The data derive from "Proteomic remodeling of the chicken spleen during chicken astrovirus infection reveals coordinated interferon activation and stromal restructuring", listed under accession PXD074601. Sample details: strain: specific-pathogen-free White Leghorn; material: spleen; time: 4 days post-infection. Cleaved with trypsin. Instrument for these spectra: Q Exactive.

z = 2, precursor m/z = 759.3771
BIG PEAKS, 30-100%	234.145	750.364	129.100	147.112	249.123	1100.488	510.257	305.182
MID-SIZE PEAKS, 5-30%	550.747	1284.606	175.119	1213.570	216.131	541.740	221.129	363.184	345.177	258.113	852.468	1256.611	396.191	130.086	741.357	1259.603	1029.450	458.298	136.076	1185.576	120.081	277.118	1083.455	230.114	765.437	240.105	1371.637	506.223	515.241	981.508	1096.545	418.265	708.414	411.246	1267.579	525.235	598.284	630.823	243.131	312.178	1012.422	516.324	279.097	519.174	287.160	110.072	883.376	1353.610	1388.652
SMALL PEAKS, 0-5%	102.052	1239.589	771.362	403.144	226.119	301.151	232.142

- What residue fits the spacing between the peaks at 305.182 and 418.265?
  Spacing 113.083 -> leucine or isoleucine (L/I), residue mass 113.084.

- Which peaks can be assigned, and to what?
  y1-NH3: 130.086
y1: 147.112
y2-H2O: 216.131
a2: 230.114
y2: 234.145
internal-EL: 243.131
y3: 305.182
y4: 418.265
b8-H2O++: 506.223
b9-H2O++: 541.740
b9++: 550.747
b10-H2O++: 598.284
y11++: 630.823
parent-H2O++: 750.364
b6: 771.362
b7-NH3: 883.376
b8-NH3: 1012.422
b8: 1029.450
b9-NH3: 1083.455
b9: 1100.488
a10: 1185.576
b10: 1213.570
a11: 1256.611
b11-NH3: 1267.579
b11: 1284.606
b12: 1371.637

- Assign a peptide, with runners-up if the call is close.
  * QELERDEEALASK (confident)

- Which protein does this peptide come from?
  Smoothelin (SMTN, A0A8V0ZU10), residues 40 to 52.

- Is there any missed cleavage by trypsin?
  The chain stayed uncut after R5, which makes 1.